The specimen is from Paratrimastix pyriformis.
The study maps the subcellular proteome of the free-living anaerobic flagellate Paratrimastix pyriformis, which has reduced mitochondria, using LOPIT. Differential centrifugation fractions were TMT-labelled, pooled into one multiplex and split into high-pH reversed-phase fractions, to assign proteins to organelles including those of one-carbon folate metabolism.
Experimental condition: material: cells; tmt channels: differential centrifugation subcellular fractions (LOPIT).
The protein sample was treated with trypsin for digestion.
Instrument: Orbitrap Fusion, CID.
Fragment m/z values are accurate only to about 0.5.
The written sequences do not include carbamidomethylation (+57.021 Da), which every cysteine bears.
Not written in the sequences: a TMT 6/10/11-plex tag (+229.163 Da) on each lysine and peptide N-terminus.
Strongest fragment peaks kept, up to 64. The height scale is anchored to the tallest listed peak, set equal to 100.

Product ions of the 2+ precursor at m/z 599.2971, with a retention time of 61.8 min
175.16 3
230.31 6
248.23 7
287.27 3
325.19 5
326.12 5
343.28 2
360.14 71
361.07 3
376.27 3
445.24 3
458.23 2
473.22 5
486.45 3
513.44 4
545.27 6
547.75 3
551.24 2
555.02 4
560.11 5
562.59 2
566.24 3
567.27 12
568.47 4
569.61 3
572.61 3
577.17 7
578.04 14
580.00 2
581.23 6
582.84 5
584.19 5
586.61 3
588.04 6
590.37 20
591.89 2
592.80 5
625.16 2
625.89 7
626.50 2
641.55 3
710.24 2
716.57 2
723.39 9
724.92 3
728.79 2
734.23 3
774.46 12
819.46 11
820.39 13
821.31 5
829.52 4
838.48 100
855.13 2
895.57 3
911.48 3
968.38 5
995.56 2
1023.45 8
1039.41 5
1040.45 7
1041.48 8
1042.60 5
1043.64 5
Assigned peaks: y1 at 175.16; y3 at 360.14; y7 at 911.48; b1 at 287.27; b2 at 473.22; b4 at 723.39; b5 at 838.48; b7 at 1023.45; y4-17 at 458.23; b5-18 at 820.39; a2 at 445.24; precursor-18^2 at 590.37; y3+i at 361.07; b5-18+i at 821.31
Best candidate: GWSYDGQR [0.99]
Chemical formula: C50[13C]4H77N14[15N]O16
Explained intensity: 51%
Backbone bonds with an ion: 5 of 7
From protein: Coronin (PAPYR_8225, A0ABQ8UB24)
Protein positions: 225-232
Species: Paratrimastix pyriformis
Order not fixed by the main ion series: S3-Y4, G6-Q7